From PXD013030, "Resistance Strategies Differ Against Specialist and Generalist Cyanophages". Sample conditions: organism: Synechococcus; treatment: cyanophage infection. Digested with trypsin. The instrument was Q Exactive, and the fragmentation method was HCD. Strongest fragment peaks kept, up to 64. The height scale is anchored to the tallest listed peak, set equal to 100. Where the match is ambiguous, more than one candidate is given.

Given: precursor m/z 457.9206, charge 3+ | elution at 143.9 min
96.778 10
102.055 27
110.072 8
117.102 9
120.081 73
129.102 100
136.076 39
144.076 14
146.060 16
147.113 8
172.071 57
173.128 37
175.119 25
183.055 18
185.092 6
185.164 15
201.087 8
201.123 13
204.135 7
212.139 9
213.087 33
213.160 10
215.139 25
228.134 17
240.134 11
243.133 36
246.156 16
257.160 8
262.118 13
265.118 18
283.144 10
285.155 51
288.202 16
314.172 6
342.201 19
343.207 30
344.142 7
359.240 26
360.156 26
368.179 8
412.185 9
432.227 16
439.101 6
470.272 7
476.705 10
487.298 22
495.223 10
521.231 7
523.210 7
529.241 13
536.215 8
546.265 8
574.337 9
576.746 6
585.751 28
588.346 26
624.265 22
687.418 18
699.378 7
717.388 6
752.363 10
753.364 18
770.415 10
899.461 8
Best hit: LEVLEAETQLAR
Conf.: 0.99
Competing matches: none
PTMs: none; Formula: C59H102N16O21; Calculated mass: 1370.7405 Da; Precursor mass error: -0.4 ppm; Explained intensity: 22%; Backbone bonds with an ion: 8 of 11; Observed mass: 1370.740 Da; Stretches of unproven order: L1-E2, L4-A6
Interpreted peaks: 102.055 (imm. E), 175.119 (y1), 215.139 (a2), 243.133 (b2), 246.156 (y2), 342.201 (b3), 359.240 (y3), 470.272 (y4-NH3), 487.298 (y4), 588.346 (y5), 699.378 (y6-H2O), 717.388 (y6), 770.415 (y7-H2O), 899.461 (y8-H2O)